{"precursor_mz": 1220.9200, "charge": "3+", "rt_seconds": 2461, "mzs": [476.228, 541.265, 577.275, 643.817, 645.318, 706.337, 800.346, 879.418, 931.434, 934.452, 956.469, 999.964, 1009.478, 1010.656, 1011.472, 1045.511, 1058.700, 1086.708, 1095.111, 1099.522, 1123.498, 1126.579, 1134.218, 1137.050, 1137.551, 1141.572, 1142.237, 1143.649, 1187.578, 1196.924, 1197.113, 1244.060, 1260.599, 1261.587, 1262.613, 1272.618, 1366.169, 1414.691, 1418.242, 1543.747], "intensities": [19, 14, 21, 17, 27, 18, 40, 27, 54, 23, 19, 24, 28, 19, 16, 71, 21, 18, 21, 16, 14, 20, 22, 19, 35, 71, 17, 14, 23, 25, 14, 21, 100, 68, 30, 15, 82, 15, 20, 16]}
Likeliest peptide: VGGNKPAGGDFGEVLNSTASASATTTEPLPEQTQESL
Reliability: 0.60
Observed mass: 3659.738 Da
Assignments: 476.228 -> y4; 577.275 -> y5; 931.434 -> y8; 1141.572 -> y10; 1260.599 -> b27^2+; 956.469 -> b21-H2O^2+; 999.964 -> b22-H2O^2+; 1137.050 -> b25-NH3^2+; 1187.578 -> b26-NH3^2+; 1137.551 -> b25-NH3^2+ M+1

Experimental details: Derived from Ovis aries. Protein digestion was performed with trypsin. Instrument used: timsTOF Pro.